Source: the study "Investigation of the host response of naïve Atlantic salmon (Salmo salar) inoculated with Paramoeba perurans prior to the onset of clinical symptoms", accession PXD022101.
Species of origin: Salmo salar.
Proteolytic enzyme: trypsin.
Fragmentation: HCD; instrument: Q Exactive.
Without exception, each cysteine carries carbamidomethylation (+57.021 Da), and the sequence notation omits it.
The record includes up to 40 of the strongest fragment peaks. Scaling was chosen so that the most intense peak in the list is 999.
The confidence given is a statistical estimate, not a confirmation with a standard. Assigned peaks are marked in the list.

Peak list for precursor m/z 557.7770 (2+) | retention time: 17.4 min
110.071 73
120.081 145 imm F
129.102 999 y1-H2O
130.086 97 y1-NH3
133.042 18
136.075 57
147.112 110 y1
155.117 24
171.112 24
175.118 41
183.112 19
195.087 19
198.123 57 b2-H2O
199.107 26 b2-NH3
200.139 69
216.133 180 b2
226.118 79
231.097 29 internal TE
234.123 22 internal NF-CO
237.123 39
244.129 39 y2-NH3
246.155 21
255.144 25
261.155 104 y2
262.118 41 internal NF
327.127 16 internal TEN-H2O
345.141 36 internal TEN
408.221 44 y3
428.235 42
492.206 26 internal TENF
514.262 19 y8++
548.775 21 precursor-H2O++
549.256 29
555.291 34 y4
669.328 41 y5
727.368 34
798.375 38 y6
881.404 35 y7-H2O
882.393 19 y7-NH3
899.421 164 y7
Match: SKTENFFNK (99%)
Mods: none; Formula: C50H75N13O16; Precursor error: -5.4 ppm; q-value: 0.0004; From protein: Apolipoprotein B-100 (LOC106571178, A0A1S3M854); Location: 1749-1757; Species: Salmo salar; Measured neutral mass: 1113.539 Da